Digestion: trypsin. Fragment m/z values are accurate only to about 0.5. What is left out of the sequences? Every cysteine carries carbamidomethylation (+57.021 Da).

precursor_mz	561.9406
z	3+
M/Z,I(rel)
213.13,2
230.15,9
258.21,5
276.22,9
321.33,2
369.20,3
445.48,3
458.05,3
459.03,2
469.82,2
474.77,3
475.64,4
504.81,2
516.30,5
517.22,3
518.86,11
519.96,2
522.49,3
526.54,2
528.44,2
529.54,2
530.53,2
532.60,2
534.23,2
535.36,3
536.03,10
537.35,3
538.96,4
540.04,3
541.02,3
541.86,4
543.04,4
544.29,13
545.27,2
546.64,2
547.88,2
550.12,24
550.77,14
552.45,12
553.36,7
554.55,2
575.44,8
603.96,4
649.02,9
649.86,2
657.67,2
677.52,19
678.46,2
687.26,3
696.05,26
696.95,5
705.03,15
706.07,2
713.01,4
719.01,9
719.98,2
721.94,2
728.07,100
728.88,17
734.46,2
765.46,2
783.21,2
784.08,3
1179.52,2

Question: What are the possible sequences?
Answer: TQTFEETINTKDEK (prob. 99%)

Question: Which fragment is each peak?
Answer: 230.15 -> b2, 258.21 -> y2-H2O, 276.22 -> y2, 474.77 -> y8++, 603.96 -> y10++, 677.52 -> y11++, 696.05 -> b12-H2O++, 705.03 -> b12++, 719.01 -> y12-H2O++, 728.07 -> y12++, 734.46 -> y6

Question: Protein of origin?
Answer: Transglutaminase-like domain-containing protein (A0A8W8K4D7), residues 601 to 614; it is shared, with other genes numbering 2.